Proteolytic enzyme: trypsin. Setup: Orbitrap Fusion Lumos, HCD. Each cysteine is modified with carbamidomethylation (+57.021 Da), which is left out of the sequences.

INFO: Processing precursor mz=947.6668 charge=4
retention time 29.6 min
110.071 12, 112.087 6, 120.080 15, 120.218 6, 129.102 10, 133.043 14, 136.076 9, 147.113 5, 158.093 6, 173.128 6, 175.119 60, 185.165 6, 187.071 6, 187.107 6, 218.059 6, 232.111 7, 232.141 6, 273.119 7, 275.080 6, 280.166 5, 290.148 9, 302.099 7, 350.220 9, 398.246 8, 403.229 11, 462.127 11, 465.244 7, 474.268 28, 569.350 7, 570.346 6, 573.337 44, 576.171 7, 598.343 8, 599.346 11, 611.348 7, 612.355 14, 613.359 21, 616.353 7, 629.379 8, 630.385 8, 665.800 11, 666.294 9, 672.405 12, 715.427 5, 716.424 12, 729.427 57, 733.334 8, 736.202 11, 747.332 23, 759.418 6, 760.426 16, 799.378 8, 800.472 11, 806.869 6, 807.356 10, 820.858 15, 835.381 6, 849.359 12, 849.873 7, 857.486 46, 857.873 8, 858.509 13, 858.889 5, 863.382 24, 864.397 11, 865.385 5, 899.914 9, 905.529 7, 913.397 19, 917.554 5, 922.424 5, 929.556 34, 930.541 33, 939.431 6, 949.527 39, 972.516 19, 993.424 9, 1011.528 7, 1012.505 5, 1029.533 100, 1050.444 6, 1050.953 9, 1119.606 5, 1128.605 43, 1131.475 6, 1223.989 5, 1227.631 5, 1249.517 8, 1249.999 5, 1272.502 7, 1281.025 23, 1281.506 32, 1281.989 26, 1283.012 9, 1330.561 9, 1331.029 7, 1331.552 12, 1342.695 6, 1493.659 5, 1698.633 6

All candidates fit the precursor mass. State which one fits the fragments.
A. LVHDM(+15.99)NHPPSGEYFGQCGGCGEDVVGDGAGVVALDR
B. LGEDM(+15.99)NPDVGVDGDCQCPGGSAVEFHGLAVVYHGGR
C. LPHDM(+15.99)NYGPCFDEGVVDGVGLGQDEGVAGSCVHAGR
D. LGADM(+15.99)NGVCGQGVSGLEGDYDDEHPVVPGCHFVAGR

Choice A (LVHDM(+15.99)NHPPSGEYFGQCGGCGEDVVGDGAGVVALDR). Matched b and y ions: 26 for A, 2 for B, 4 for C and 2 for D.

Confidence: 99%
Explained peaks:
175.119,y1 +R
290.148,y2 +D
403.229,y3 +L
474.268,y4 +A
573.337,y5 +V
672.405,y6 +V
729.427,y7 +G
800.472,y8 +A
857.486,y9 +G
972.516,y10 +D
1029.533,y11 +G
1128.605,y12 +V
1342.695,y14 +DV
350.220,b3 +LVH
465.244,b4 +D
863.382,b7 +M(+15.99)NH
1330.561,b12
665.800,b12++
1493.659,b13 +Y
747.332,b13++
820.858,b14++ +F
849.359,b15++ +G
913.397,b16++ +Q
993.424,b17++ +C
1050.444,b19++ +GG
1281.025,b23++
158.093,y1-NH3
273.119,y2-NH3
1011.528,y11-H2O
1012.505,y11-NH3
864.397,y18-H2O++
1272.502,b23-NH3++
185.165,a2
187.071,internal-GE
218.059,internal-CG
275.080,internal-CGG
302.099,internal-GED
462.127,internal-CGED
110.071,imm H
112.087,imm R-NH3
120.080,imm F
133.043,imm C(cam)
136.076,imm Y
1050.953,b19++ isotope